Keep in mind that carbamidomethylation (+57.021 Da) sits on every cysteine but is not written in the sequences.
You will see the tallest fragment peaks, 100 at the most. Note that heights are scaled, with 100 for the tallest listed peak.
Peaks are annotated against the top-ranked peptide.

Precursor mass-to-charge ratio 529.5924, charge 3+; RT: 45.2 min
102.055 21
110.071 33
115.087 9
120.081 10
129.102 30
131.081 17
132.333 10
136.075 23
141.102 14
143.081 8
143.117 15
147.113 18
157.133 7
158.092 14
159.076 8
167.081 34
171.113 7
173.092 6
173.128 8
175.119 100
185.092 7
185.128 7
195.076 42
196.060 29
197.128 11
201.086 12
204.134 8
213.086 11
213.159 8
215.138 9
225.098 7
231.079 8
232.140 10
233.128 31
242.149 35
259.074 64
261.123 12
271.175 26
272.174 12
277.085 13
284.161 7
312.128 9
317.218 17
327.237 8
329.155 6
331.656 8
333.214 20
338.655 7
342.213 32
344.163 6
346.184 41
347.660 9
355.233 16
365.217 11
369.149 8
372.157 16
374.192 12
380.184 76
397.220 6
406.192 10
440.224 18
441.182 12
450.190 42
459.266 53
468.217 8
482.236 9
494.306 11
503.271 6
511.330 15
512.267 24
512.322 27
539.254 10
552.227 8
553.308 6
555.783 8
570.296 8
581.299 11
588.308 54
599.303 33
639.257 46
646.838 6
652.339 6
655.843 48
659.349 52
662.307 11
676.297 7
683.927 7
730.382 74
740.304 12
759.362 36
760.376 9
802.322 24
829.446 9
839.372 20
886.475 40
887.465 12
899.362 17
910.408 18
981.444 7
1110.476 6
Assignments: 175.119 [y1]; 232.140 [y2]; 346.184 [y3]; 459.266 [y4]; 588.308 [y5]; 659.349 [y6]; 730.382 [y7]; 829.446 [y8]; 886.475 [y9]; 512.267 [y10(2+)]; 555.783 [y11(2+)]; 599.303 [y12(2+)]; 655.843 [y13(2+)]; 277.085 [b2]; 158.092 [y1-17]; 329.155 [y3-17]; 570.296 [y5-18]; 503.271 [y10-18(2+)]; 646.838 [y13-18(2+)]; 213.086 [b2-64]; 259.074 [b2-18]; 372.157 [b3-18]; 740.304 [b7-18]; 839.372 [b8-18]; 910.408 [b9-18]; 981.444 [b10-18]; 1110.476 [b11-18]; 102.055 [a1]; 115.087 [internal AA-28]; 143.081 [internal AA]; 143.117 [internal VA-28]; 171.113 [internal VA]; 173.092 [internal AE-28]; 201.086 [internal AE]; 225.098 [internal SH]; 242.149 [internal VAA]; 312.128 [internal SSH]; 369.149 [internal SSHG]; 110.071 [imm(H)]
Best candidate: EM[+15.9949]LSSHGVAAEINGR
Certainty: 0.99
Other candidates: none close
Modifications: oxidation on M2 | Formula: C64H107N21O24S | Precursor mass error: +2.2 ppm | Bonds covered: 13 of 14 | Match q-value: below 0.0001 | Neutral mass: 1585.755 Da | Residues the ladder does not order: E1-M2

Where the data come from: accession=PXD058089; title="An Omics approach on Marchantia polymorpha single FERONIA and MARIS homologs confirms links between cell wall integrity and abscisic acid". This one is from Marchantia polymorpha. Sample details: run type: fraction series; material: thallus with rhizoids; pooled conditions: Tak-1, Tak-2, Mpfer-1, Mpmri-1; extract: strong cation exchange fractionation; fraction: SCX fraction 8. The enzyme used for digestion was trypsin. Spectra from Q Exactive Plus, fragmentation method HCD.